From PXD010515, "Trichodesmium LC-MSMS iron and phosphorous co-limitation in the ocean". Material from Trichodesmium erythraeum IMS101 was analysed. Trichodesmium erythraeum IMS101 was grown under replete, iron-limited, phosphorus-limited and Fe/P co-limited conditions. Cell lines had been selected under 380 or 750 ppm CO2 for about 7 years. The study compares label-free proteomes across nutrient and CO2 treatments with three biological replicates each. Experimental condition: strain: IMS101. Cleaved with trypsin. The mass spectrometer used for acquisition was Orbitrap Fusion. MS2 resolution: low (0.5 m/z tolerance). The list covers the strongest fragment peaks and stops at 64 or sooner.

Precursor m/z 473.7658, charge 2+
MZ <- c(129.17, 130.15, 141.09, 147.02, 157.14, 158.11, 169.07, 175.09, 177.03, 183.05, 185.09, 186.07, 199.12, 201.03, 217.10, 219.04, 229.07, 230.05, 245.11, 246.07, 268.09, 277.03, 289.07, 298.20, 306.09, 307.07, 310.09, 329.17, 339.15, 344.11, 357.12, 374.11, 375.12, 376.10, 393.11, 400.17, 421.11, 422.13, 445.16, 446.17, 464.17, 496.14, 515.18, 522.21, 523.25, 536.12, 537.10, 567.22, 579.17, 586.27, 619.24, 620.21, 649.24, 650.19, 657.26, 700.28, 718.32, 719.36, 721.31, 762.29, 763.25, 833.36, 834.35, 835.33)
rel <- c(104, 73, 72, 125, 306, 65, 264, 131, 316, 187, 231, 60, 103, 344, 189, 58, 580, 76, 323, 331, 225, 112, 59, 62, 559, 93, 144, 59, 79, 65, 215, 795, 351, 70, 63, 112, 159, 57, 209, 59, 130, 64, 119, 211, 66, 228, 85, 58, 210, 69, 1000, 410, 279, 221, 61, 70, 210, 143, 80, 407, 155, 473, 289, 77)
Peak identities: y5 619.24; b2 229.07; y7 833.36; y5 isotope 620.21; a2 201.03; y2 246.07; y7 isotope 834.35; y3-H2O 357.12; y4 522.21; y6 718.32; b3-H2O 310.09; y1 147.02; y6-H2O 700.28; y4 isotope 523.25
Possible peptides:
* LDVPFEVK - very strong, 99%
Chemical formula: C45H71N9O13 | Theoretical neutral mass: 945.5171 Da | Mass error: -0.1 ppm | Explained intensity: 35% | Neutral mass: 945.517 Da